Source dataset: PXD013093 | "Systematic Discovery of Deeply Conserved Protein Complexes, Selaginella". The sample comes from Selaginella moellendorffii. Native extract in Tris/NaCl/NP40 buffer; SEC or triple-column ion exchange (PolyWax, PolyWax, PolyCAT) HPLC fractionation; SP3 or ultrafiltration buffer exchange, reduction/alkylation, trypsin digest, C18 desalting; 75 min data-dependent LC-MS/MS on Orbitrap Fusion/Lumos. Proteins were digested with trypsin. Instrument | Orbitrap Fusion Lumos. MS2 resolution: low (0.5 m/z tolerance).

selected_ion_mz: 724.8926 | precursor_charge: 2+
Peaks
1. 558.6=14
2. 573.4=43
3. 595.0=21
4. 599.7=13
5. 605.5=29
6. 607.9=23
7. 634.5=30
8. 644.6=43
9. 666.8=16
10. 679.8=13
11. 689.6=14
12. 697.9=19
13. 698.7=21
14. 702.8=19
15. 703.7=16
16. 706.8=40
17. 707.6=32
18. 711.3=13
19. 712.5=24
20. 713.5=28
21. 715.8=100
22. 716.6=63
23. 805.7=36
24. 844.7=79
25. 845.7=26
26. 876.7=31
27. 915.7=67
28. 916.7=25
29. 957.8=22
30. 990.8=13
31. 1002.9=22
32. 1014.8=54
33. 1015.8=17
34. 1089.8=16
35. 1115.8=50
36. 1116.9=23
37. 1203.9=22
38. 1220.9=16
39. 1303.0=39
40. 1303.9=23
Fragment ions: 558.6 y11++, 573.4 y5, 605.5 b6, 644.6 y6, 689.6 y13++, 698.7 y7-NH3, 805.7 b8, 844.7 y8, 845.7 y8 13C, 876.7 b9, 957.8 y9, 990.8 b10, 1014.8 y10, 1015.8 y10 13C, 1115.8 y11, 1116.9 y11 13C, 1203.9 b12, 1303.0 b13, 1303.9 b13 13C
Best match: AYVTGLEAANNVVK
Confidence in the match: 99%
Molecular formula: C64H105N17O21
Explained intensity: 49%
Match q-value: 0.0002
Measured neutral mass: 1447.771 Da